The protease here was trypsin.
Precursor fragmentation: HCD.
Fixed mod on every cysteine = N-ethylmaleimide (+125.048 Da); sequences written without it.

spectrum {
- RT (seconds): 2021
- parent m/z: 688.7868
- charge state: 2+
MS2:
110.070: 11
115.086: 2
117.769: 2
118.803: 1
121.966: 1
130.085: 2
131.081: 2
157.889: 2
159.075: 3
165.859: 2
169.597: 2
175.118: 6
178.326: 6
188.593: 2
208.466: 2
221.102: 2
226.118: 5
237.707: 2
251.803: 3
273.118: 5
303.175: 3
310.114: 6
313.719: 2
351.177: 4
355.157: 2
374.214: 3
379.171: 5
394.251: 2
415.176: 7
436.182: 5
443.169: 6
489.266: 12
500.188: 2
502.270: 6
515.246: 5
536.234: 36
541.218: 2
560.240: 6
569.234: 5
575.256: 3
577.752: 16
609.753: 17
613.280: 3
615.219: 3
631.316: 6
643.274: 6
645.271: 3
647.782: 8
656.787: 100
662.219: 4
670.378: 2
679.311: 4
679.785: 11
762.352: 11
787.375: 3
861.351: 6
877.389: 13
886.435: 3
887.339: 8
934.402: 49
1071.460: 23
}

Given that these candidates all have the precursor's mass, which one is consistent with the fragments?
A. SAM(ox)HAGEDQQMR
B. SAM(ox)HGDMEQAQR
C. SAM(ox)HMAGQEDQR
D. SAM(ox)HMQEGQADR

Chosen: B (SAM(ox)HGDMEQAQR). Matched b and y ions by option: 8 for A, 16 for B, 9 for C and 8 for D.

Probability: 99%
Peak identities:
110.070  immonium H
131.081  a2
159.075  b2
175.118  y1
303.175  y2
310.114  int. HGD
374.214  y3
379.171  b4-CH4SO
415.176  a4
443.169  b4
500.188  b5
502.270  y4
536.234  y9++
577.752  y10-CH4SO++
609.753  y10++
615.219  b6
631.316  y5
645.271  y11++
656.787  prec-CH4SO++
679.785  prec-H2O++
762.352  y6
877.389  y7
934.402  y8
1071.460  y9